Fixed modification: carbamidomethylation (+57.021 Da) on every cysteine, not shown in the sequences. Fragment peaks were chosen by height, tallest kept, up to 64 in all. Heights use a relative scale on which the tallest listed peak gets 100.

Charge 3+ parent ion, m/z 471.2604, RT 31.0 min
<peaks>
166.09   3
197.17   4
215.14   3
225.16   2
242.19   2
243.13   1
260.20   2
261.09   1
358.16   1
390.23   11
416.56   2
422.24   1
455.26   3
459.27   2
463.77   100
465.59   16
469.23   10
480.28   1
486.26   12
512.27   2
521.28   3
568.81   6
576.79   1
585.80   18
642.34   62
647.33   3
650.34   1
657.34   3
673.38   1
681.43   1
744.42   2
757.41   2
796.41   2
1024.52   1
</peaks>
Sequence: KLEDIRTRYAF - 0.99
Molecular formula: C64H102N18O18
Precursor error: -1.8 ppm
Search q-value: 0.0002
Neutral mass: 1410.759 Da
Explained peaks: 166.09 y1 | 215.14 int. LE-CO | 225.16 b2-NH3 | 242.19 b2 | 243.13 int. LE | 358.16 int. LED | 463.77 y7^2+ | 465.59 parent-NH3^3+ | 469.23 b4-NH3 | 486.26 b4 | 521.28 y8^2+ | 576.79 y9-H2O^2+ | 585.80 y9^2+ | 642.34 y10^2+ | 657.34 y5 | 796.41 y6-NH3 | 1024.52 y8-NH3

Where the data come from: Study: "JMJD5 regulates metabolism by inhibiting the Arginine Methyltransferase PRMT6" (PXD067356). Organisms in this study: Homo sapiens and Mus musculus. Conditions of this sample: genotype: JMJD5 catalytically dead mutant. The peptides result from digestion with trypsin. Instrument and fragmentation method: Orbitrap Fusion Lumos, HCD.